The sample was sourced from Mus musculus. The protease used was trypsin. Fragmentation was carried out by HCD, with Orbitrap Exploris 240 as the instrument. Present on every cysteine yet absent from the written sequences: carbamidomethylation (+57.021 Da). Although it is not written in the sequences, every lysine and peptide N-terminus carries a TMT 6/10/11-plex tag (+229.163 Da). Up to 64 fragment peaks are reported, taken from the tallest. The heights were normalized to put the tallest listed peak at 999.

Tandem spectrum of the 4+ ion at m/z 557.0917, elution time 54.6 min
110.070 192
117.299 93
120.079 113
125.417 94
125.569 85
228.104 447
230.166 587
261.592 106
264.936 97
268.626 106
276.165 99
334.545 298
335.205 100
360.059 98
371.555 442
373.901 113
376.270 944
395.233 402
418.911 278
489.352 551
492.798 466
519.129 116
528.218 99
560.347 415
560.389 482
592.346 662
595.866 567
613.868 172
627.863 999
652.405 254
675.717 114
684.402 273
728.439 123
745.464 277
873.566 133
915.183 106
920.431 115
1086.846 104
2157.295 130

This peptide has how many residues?
A total of 14 residues.

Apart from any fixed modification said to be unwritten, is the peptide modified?
Yes. Modification list: oxidation on M3.

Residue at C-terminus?
Lysine, written K.

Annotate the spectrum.
y1 +K	376.270
y2 +L	489.352
y3 +A	560.389
y5 +GQ	745.464
b4++	492.798
b5+++ +Q	371.555
b6++ +A	592.346
b6+++	395.233
b7++ +A	627.863
b7+++	418.911
b8++ +L	684.402
y5-NH3	728.439
imm(H)	110.070
whole tag	230.166

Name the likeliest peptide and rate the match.
KLM[Oxidation]HQAALLGQALK
Estimated probability: 0.99

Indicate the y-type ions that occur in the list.
y1, y2, y3 and y5.